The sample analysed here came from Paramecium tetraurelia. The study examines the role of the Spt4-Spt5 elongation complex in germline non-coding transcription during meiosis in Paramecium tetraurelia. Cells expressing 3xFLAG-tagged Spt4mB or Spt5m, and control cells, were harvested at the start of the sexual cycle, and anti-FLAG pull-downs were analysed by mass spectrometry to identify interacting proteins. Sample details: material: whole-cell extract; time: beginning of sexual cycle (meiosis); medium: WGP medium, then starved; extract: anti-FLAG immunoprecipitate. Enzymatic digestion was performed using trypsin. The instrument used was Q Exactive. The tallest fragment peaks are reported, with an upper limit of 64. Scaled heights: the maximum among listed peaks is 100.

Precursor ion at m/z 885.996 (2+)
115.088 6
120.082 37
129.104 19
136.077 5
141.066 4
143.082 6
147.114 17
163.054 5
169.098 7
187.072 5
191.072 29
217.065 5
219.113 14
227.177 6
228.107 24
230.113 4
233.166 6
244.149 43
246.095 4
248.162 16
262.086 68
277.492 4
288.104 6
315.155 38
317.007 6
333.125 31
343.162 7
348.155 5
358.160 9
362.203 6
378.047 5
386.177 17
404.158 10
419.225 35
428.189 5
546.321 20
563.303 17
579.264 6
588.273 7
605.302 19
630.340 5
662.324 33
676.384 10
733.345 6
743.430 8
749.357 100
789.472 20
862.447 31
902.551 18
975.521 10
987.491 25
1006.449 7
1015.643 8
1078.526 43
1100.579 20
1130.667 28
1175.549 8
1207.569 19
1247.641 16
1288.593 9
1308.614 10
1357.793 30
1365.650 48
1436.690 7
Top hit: ADGGLGGLDILLLSDLTK
ID confidence: 99%
Mods: none | Molecular formula: C78H135N19O27 | Calculated monoisotopic mass: 1769.9775 Da | Bond coverage: 10 of 17 | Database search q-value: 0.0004 | Measured neutral mass: 1769.977 Da
Matched peaks:
147.11  y1+
248.16  y2+
563.30  y5+
676.38  y6+
789.47  y7+
902.55  y8+
1015.64  y9+
1130.67  y10+
1357.79  y13+
187.07  b2+
129.10  y1-H2O+
Probably mixed in: SCAAAGTECLISGWGNTK/2 at m/z 884.90, with b3+ 262.09, b4+ 333.13, y3+ 362.20, b5+ 404.16, y4+ 419.23, y5+ 605.30, y6+ 662.32, y7+ 749.36, y8+ 862.45, y9+ 975.52, y13+ 1365.65, y14+ 1436.69